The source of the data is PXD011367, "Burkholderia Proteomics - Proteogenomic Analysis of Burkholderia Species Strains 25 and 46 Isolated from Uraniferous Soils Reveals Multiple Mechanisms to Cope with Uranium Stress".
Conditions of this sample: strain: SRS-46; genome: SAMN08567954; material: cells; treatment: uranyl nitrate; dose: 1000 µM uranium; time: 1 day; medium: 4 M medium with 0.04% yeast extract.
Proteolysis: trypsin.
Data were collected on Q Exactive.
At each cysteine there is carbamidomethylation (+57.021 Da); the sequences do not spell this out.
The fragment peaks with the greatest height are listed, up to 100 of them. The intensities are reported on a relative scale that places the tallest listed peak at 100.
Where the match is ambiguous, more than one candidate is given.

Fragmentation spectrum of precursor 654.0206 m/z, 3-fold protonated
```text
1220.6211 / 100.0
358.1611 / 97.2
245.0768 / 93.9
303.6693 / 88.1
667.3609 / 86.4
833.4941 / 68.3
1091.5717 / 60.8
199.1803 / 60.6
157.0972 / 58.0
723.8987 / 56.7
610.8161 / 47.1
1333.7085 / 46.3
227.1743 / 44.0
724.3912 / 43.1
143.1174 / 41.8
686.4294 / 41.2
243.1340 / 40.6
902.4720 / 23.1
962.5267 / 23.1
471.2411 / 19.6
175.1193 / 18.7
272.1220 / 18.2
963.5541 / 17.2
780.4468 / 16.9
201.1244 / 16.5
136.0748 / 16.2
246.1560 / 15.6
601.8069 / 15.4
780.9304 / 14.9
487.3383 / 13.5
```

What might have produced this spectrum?
  GVDELLIEEEFAQKLAR (99%)

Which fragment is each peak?
y10 1220.6211 | int(DEL) 358.1611 | int(DE) 245.0768 | y11^2 667.3609 | y7 833.4941 | y9 1091.5717 | int(LL-28) 199.1803 | b2 157.0972 | y12^2 723.8987 | y10^2 610.8161 | y11 1333.7085 | int(LL) 227.1743 | y6 686.4294 | int(EL) 243.1340 | y15^2 902.4720 | y8 962.5267 | int(DELL) 471.2411 | y1 175.1193 | b3 272.1220 | y13^2 780.4468 | y2 246.1560 | y10-18^2 601.8069 | y4 487.3383

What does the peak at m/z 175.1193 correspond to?
What appears at m/z 175.1193 is y1, namely the last residue (R), charge 1+.